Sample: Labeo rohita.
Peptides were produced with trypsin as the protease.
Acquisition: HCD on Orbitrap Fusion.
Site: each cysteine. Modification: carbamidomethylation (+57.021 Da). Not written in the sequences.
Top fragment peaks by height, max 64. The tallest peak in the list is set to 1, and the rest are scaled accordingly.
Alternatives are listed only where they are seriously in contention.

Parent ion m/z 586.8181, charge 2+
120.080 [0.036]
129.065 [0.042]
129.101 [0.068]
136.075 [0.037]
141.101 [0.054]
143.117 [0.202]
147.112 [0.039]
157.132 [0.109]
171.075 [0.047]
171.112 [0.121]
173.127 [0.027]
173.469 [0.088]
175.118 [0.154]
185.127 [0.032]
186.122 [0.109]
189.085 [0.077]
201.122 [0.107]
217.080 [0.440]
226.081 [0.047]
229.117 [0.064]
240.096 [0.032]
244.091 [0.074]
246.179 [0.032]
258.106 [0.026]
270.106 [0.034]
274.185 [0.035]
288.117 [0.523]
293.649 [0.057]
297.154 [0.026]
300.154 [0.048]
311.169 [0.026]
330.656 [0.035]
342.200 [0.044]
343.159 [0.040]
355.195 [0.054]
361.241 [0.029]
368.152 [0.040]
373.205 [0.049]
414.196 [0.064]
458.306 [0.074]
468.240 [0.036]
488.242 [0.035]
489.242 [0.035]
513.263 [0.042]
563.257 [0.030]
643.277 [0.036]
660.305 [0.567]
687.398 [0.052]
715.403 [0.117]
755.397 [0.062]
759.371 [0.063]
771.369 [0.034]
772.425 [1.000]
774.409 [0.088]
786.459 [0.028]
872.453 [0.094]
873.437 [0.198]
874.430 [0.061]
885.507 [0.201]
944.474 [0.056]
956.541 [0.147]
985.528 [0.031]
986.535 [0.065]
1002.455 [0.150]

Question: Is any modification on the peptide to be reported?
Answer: No.

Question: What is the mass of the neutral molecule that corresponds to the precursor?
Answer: Neutral mass: 1171.622 Da; formula: (m/z − 1.00728) × 2.

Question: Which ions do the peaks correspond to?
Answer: 157.132 = internal AI-CO | 175.118 = y1 | 185.127 = internal AI | 189.085 = a2 | 217.080 = b2 | 240.096 = internal QE-H2O | 258.106 = internal QE | 270.106 = b3-H2O | 274.185 = y2 | 288.117 = b3 | 458.306 = y4 | 715.403 = y6 | 755.397 = y7-NH3 | 772.425 = y7 | 885.507 = y8 | 956.541 = y9

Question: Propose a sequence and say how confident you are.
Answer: TDAIGQEALVR
Posterior probability: 99%
Next best: none in contention
Probable second peptide in the scan: AVENVPSWDR/2 at m/z 586.79, with 171.112 = b2 | 300.154 = b3 | 414.196 = b4 | 513.263 = b5 | 563.257 = y4 | 660.305 = y5 | 759.371 = y6 | 1002.455 = y8